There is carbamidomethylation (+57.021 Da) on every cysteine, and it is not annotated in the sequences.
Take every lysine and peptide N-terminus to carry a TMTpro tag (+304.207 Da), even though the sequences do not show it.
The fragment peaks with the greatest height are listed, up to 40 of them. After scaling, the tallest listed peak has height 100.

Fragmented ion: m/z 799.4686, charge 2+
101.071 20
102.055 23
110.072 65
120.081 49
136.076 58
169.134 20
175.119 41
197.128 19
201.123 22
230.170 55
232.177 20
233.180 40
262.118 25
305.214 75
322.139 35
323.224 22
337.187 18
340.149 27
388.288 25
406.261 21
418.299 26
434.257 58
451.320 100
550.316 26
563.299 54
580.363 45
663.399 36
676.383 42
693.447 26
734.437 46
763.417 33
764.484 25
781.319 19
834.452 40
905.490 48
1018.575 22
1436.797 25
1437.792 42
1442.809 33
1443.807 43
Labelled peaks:
451.320 y1
580.363 y2
693.447 y3
764.484 y4
434.257 b1
563.299 b2
676.383 b3
763.417 b4
834.452 b5
905.490 b6
1018.575 b7
406.261 a1
102.055 immonium E
305.214 cleaved tag
Top hit: EELSAALEK (confidence 99%)
PTMs: only the fixed ones; Elemental formula: C58[13C]14H122N12[15N]4O23; Calculated monoisotopic mass: 1596.9220 Da; Protein's organism: Homo sapiens; Measured neutral mass: 1596.923 Da; Residues the ladder does not order: none

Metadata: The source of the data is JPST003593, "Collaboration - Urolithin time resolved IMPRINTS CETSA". Sample from Homo sapiens. Time-resolved IMPRINTS-CETSA was used to profile changes in protein thermal stability and abundance in HEK293 cells treated with urolithin. Cells from three biological replicates treated with DMSO or urolithin for 30 min, 2 h, 6 h and 12 h were heated and multiplexed with TMT16 labels, and each multiplex was fractionated before LC-MS. HEK293 cells treated, heat-challenged (IMPRINTS-CETSA), soluble proteins digested, TMT16-labelled, pooled and fractionated offline; fractions analysed by LC-MS/MS on a Q Exactive. Conditions of this sample: strain: HEK293; material: cells; fraction: 8. Proteolysis: trypsin. MS instrument: Q Exactive | fragmentation: HCD.